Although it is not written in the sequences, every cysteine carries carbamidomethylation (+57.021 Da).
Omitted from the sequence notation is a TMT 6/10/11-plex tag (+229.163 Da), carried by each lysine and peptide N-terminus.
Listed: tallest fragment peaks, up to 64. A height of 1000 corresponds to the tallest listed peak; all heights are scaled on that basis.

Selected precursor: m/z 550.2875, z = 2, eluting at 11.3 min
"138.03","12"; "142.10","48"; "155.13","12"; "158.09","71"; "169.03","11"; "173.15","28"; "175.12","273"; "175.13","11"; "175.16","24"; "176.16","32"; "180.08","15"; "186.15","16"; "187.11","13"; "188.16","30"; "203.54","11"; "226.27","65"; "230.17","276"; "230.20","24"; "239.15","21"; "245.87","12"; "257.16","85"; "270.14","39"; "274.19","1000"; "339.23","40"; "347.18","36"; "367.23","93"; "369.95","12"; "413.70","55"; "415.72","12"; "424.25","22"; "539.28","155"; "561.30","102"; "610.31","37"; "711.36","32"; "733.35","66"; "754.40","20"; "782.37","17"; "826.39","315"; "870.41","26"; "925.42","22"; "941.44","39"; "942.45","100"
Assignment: HGDATDVR
Probability: 99%
Mods: only the fixed ones
Mass error: -1.5 ppm
Taxon: Homo sapiens
Neutral mass: 1098.560 Da
Order taken from the database: none
Peak identities: 158.09 y1-NH3+, 175.12 y1+, 230.17 whole tag, 257.16 y2-NH3+, 274.19 y2+, 339.23 a1+, 347.18 b5-H2O++, 367.23 b1+, 413.70 b6++, 424.25 b2+, 539.28 b3+, 561.30 y5+, 610.31 b4+, 711.36 b5+, 733.35 y7+, 826.39 b6+

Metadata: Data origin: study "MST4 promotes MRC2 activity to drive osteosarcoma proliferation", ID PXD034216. Source species: Homo sapiens. The sample: strain: SaOS-2; material: osteosarcoma cells; tmt mix: MST4 overexpression and empty vector control, three replicates each. The proteins had been digested by trypsin. These are HCD spectra acquired on Orbitrap Fusion.